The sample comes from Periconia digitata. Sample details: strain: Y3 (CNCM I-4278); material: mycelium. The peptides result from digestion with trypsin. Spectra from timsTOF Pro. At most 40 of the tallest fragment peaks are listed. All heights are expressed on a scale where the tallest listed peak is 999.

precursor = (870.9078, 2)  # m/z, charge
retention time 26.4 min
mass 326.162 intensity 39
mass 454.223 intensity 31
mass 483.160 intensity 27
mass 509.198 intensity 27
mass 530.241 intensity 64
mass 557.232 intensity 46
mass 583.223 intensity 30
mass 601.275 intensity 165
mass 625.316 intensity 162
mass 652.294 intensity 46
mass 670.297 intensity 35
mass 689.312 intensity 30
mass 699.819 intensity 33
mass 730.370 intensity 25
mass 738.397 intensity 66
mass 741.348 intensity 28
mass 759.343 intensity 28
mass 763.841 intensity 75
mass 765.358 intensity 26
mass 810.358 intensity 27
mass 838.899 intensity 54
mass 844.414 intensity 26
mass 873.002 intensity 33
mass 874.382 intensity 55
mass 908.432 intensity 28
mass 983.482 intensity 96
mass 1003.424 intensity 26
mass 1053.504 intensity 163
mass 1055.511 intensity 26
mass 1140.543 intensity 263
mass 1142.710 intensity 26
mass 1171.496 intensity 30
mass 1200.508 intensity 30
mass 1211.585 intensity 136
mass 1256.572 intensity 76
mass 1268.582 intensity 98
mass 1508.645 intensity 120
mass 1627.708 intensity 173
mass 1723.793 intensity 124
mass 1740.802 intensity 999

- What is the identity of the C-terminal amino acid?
  Lysine (K).

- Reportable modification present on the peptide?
  None.

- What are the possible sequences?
  * LTEEGASADEITTFEK (0.99)

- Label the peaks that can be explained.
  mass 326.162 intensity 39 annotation ?
mass 454.223 intensity 31 annotation ?
mass 483.160 intensity 27 annotation ?
mass 509.198 intensity 27 annotation ?
mass 530.241 intensity 64 annotation b5+
mass 557.232 intensity 46 annotation ?
mass 583.223 intensity 30 annotation ?
mass 601.275 intensity 165 annotation b6+
mass 625.316 intensity 162 annotation y5+
mass 652.294 intensity 46 annotation ?
mass 670.297 intensity 35 annotation b7-H2O+
mass 689.312 intensity 30 annotation ?
mass 699.819 intensity 33 annotation ?
mass 730.370 intensity 25 annotation ?
mass 738.397 intensity 66 annotation y6+
mass 741.348 intensity 28 annotation b8-H2O+
mass 759.343 intensity 28 annotation b8+
mass 763.841 intensity 75 annotation y14++
mass 765.358 intensity 26 annotation ?
mass 810.358 intensity 27 annotation ?
mass 838.899 intensity 54 annotation ?
mass 844.414 intensity 26 annotation ?
mass 873.002 intensity 33 annotation ?
mass 874.382 intensity 55 annotation b9+
mass 908.432 intensity 28 annotation ?
mass 983.482 intensity 96 annotation ?
mass 1003.424 intensity 26 annotation b10+
mass 1053.504 intensity 163 annotation y9+
mass 1055.511 intensity 26 annotation ?
mass 1140.543 intensity 263 annotation y10+
mass 1142.710 intensity 26 annotation ?
mass 1171.496 intensity 30 annotation ?
mass 1200.508 intensity 30 annotation ?
mass 1211.585 intensity 136 annotation y11+
mass 1256.572 intensity 76 annotation ?
mass 1268.582 intensity 98 annotation y12+
mass 1508.645 intensity 120 annotation y14-H2O+
mass 1627.708 intensity 173 annotation y15+
mass 1723.793 intensity 124 annotation ?
mass 1740.802 intensity 999 annotation prec+

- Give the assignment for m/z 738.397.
  The identity of the m/z 738.397 peak is y6+: the last 6 residues (ITTFEK), charge 1+.